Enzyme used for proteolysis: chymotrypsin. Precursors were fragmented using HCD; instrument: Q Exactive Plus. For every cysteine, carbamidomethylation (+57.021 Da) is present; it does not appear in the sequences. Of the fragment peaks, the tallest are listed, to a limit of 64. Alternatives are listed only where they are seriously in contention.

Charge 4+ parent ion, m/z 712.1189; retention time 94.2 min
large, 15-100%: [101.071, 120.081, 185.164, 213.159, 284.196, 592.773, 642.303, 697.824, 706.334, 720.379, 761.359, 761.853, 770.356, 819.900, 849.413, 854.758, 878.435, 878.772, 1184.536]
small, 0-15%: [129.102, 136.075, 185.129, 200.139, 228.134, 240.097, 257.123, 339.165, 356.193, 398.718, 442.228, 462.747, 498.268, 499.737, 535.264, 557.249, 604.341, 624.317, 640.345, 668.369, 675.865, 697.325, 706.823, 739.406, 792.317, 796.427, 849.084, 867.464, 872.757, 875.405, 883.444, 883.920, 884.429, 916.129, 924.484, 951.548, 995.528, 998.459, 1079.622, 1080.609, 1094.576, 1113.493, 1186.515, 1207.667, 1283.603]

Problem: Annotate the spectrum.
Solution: y4 = 535.26, y6 = 720.38, y7 = 883.44, y7++ = 442.23, y8 = 998.46, y8++ = 499.74, y9 = 1113.49, y9++ = 557.25, y10 = 1184.54, y10++ = 592.77, y11 = 1283.60, y11++ = 642.30, y12++ = 706.33, y13++ = 770.36, y14++ = 819.90, y15++ = 883.92, y22+++ = 854.76, y23+++ = 878.44, y24+++ = 916.13, b2 = 213.16, b3 = 284.20, b9 = 951.55, b10 = 1079.62, b11 = 1207.67, b11++ = 604.34, b17++ = 924.48, y12-H2O++ = 697.33, y12-NH3++ = 697.82, y13-H2O++ = 761.36, y13-NH3++ = 761.85, y15-NH3++ = 875.41, a2 = 185.16, int(LA) = 185.13, int(QV-CO) = 200.14, int(QV) = 228.13, int(QQ) = 257.12, int(QQV) = 356.19, int(PTRELA) = 668.37, imm. Q = 101.07, imm. Y = 136.08, y23+++ isotope = 878.77, y15++ isotope = 884.43

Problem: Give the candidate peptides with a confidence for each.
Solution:
#1 VLAPTRELAQQVQQVADDYGKCSRL | confident, 99%

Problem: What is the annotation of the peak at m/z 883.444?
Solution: You are looking at y7 at m/z 883.444, which corresponds to the last 7 residues (YGKCSRL), charge 1+.

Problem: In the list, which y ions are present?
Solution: y4, y6, y7, y8, y9, y10, y11, y12, y13, y14, y15, y22, y23 and y24.